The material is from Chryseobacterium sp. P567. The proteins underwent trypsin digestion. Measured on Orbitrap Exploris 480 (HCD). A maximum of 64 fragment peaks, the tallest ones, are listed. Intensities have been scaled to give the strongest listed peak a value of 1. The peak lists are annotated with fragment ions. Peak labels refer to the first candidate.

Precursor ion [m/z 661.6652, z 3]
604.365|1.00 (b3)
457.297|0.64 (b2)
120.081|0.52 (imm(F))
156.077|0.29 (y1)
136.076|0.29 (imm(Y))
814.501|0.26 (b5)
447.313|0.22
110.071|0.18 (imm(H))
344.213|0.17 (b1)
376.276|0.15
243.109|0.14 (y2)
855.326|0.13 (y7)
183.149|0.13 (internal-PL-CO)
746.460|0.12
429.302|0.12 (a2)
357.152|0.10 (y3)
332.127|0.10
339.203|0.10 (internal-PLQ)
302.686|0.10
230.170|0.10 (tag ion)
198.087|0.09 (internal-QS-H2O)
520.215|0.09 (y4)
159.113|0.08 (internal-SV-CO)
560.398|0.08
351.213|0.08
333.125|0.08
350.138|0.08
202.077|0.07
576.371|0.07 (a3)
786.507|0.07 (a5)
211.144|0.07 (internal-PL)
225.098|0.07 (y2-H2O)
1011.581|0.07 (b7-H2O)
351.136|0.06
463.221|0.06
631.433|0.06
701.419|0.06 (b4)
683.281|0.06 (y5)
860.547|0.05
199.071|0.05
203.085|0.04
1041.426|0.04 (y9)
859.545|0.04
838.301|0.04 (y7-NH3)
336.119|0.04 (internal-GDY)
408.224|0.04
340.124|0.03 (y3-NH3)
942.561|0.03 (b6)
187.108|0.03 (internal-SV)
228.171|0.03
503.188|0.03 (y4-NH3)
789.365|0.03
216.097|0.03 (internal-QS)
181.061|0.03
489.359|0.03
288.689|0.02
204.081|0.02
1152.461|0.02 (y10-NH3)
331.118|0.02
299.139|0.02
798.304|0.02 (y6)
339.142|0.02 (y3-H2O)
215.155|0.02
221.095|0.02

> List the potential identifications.
[+229.1629]-NIFPLQSVGDYYNSH
Confidence in the match: very high, 99%
Other possibilities: none

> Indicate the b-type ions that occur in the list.
b1, b2, b3, b4, b5 and b6.

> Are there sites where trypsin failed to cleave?
Missed sites: 0.